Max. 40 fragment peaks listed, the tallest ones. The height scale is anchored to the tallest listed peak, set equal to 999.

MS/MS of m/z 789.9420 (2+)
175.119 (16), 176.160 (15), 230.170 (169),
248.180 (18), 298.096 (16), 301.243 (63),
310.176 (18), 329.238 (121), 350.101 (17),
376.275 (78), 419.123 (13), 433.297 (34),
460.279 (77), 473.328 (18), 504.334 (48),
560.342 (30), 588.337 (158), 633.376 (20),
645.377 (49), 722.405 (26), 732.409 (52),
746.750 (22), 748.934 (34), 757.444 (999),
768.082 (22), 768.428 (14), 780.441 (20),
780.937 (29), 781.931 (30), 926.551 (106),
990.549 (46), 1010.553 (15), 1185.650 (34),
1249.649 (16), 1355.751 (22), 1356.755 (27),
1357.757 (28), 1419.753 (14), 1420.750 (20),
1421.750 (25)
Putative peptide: [+229.1629]-MGSETFHALK[+229.1629]
Match probability: 60%
Close rivals: [+229.1629]-VMQPM[+15.9949]LEQK[+229.1629] at M+1 [15%]
Different peptides fit this precursor.
Measured neutral mass: 1577.869 Da
Peak assignments for the leading candidate: 230.170 = intact tag; 376.275 = y1; 780.937 = precursor-H2O++

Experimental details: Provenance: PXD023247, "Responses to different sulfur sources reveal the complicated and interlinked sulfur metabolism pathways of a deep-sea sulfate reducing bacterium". This one is from Oceanidesulfovibrio marinus. Recorded for this sample: run type: fraction series; strain: CS1; material: cells. The digesting enzyme was trypsin. How were the spectra acquired? On Q Exactive Plus, using HCD.